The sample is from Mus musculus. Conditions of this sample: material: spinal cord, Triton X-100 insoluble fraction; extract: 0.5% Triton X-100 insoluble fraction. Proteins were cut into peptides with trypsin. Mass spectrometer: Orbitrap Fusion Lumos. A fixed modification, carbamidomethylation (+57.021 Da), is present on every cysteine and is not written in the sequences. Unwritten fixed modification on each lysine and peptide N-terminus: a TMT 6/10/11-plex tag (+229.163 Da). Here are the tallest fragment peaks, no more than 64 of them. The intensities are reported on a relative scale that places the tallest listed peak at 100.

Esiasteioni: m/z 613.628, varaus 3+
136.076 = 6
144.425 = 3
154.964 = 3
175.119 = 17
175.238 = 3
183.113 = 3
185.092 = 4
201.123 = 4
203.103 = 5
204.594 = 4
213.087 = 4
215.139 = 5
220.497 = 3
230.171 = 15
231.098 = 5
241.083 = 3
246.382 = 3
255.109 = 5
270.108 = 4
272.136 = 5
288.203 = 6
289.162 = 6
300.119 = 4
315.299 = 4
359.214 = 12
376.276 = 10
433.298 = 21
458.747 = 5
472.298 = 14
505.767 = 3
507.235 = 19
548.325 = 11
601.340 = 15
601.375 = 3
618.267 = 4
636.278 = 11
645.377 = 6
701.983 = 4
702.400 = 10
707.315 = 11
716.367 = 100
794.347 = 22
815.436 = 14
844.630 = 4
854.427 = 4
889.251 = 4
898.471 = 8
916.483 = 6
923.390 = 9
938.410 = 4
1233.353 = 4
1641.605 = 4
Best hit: ELEDVTESAESMNR (near certain)
PTMs: only the fixed ones; Chemical formula: C71[13C]4H124N19[15N]O31S; Explained intensity: 66%; Bonds covered: 12 of 13; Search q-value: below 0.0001; Species: Mus musculus; Neutral mass: 1837.862 Da
Matched peaks:
ion	m/z
y1 +R	175.119
y2 +N	289.162
y4 +SM	507.235
y5 +E	636.278
y6 +A	707.315
y7 +S	794.347
y8 +E	923.390
b1 +E	359.214
b2 +L	472.298
b3 +E	601.340
b4 +D	716.367
b5 +V	815.436
b6 +T	916.483
y2-NH3	272.136
y5-H2O	618.267
b6-H2O	898.471
int(VT-H2O)	183.113
int(VT)	201.123
int(TE-CO)	203.103
int(TE-H2O)	213.087
int(TE)	231.098
tag ion	230.171